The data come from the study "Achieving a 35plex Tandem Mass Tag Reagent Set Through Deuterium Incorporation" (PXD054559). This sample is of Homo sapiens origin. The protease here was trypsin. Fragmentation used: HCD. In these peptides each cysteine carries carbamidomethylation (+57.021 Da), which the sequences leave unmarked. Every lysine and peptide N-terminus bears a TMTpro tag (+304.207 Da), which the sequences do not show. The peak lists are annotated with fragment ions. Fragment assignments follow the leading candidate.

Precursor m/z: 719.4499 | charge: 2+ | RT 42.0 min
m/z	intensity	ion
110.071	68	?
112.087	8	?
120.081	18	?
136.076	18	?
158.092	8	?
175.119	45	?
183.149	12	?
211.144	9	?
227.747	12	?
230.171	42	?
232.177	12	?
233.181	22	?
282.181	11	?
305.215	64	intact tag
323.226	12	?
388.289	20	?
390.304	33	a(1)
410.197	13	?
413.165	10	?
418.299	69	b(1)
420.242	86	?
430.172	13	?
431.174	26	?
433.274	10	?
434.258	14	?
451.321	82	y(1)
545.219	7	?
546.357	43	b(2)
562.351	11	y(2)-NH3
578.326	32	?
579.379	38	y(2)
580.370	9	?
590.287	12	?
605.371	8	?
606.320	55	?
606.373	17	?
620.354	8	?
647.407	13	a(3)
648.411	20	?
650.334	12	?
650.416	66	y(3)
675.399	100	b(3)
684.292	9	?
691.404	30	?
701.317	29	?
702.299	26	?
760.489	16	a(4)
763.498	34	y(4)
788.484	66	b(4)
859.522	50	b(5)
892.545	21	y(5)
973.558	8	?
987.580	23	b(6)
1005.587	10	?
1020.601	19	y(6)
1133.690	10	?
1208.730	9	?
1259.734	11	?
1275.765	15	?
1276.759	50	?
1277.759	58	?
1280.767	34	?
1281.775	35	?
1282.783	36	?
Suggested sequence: LQEIAQK (likely, 65%) / LQELAQK (unlikely, 35%)